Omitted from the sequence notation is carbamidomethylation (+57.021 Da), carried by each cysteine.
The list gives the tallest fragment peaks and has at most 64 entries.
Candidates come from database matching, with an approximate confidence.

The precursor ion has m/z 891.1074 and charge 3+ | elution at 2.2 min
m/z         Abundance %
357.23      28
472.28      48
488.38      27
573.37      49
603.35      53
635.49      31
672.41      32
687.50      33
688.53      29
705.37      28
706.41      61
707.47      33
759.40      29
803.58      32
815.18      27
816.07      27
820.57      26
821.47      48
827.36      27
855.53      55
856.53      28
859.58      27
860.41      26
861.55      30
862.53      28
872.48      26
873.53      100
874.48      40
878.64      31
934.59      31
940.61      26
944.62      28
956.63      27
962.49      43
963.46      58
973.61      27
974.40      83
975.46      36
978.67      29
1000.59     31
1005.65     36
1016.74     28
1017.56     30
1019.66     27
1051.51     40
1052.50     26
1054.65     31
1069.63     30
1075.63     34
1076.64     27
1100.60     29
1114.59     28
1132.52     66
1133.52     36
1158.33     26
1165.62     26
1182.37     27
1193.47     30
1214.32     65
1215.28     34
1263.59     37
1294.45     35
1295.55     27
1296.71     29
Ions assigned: y3 at 357.23, y4 at 472.28, y5 at 573.37, y6 at 672.41, y7 at 803.58, y8 at 963.46, y10 at 1193.47, y11 at 1294.45, y20++ at 1054.65, b7 at 705.37, b10 at 962.49, b12 at 1132.52, b13 at 1263.59, b18++ at 934.59, b23++ at 1214.32, b10-H2O at 944.62, b12-H2O at 1114.59, b12 13C at 1133.52, y11 13C at 1295.55
Top hit: SALQYAASVAGLMITTECMVTDLPK via the M+1 peak (90%)
Explained intensity: 32%
Cleavages seen: 14 of 24

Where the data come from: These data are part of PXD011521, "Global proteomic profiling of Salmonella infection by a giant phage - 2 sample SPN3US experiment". Cleavage enzyme: trypsin. Instrument = LTQ Orbitrap Velos. Expect fragment mass errors of up to 0.5 m/z.